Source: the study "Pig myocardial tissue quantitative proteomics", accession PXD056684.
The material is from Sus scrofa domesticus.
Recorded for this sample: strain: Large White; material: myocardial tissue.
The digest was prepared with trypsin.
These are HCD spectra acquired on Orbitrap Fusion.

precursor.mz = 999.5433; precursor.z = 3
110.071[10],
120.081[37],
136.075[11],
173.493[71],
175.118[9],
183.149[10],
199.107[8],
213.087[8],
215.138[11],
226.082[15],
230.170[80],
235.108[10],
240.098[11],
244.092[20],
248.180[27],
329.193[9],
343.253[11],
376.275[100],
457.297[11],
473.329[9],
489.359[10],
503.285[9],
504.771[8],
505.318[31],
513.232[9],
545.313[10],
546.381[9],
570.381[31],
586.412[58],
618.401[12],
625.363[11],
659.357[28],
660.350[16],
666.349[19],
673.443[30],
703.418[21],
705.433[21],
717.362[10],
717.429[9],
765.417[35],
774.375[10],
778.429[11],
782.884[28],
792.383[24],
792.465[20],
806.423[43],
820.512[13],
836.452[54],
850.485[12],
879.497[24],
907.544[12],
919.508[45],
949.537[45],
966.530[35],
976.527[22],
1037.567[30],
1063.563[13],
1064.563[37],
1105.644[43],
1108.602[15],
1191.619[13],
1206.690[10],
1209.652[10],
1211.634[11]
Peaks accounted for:
376.28 y1
489.36 y2
586.41 y3
673.44 y4
820.51 y5
907.54 y6
1105.64 y8
1206.69 y9
545.31 b3
659.36 b4
806.42 b5
919.51 b6
976.53 b7
1063.56 b8
1191.62 b9
778.43 a5
120.08 Imm-F
230.17 tag ion
Peptide: (+229.16)-ESVNFLGSQQNMLLTPTSFSPLK(+229.16) (secure)
Share of listed intensity explained: 40%
Bonds covered: 15 of 22
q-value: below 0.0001
Residues the ladder does not order: E1-V3, Q10-L14, P16-T17